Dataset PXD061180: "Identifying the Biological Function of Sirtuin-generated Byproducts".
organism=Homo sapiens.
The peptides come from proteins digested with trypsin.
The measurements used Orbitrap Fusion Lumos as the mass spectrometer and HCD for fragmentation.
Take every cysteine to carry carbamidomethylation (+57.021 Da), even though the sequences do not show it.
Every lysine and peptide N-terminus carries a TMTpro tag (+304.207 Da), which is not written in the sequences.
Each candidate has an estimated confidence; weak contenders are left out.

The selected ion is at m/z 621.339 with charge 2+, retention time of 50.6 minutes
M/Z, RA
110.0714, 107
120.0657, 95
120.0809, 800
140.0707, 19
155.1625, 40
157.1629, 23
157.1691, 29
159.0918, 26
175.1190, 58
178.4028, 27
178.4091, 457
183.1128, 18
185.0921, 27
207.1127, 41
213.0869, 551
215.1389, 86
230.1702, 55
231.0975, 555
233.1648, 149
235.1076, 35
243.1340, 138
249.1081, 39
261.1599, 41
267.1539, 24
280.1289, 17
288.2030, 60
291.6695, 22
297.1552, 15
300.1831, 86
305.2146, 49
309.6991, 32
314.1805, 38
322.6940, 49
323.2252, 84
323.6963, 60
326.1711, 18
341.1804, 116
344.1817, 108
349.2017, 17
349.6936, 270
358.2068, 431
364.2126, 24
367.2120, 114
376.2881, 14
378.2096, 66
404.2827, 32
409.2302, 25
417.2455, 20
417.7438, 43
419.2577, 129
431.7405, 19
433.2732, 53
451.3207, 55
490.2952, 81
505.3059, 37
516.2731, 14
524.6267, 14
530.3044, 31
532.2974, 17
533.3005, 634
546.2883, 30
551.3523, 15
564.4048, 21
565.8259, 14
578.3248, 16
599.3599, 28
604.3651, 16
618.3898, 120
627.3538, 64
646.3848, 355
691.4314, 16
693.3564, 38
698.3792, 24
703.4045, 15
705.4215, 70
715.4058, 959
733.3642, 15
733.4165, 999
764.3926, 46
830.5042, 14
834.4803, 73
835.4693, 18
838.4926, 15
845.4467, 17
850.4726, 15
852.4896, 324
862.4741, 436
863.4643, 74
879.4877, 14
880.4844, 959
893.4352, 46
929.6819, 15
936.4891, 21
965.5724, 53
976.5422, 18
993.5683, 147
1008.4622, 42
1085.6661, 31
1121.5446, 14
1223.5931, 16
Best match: NNLSFIET
Estimated confidence: 99%
Mods: only the fixed ones
Bond coverage: 7 of 7
Protein's organism: Homo sapiens
Order not shown by the fragments: none
Annotated peaks: 120.0657 -> y1, 120.0809 -> imm(F), 207.1127 -> internal SF-CO, 215.1389 -> internal IE-CO, 231.0975 -> y2-H2O, 233.1648 -> internal FI-CO, 235.1076 -> internal SF, 243.1340 -> internal IE, 249.1081 -> y2, 261.1599 -> internal FI, 305.2146 -> intact tag, 344.1817 -> y3-H2O, 419.2577 -> b1, 505.3059 -> a2, 516.2731 -> b2-NH3, 533.3005 -> b2, 618.3898 -> a3, 646.3848 -> b3, 705.4215 -> a4, 715.4058 -> b4-H2O, 733.4165 -> b4, 852.4896 -> a5, 862.4741 -> b5-H2O, 863.4643 -> b5-NH3, 880.4844 -> b5, 965.5724 -> a6, 976.5422 -> b6-NH3, 993.5683 -> b6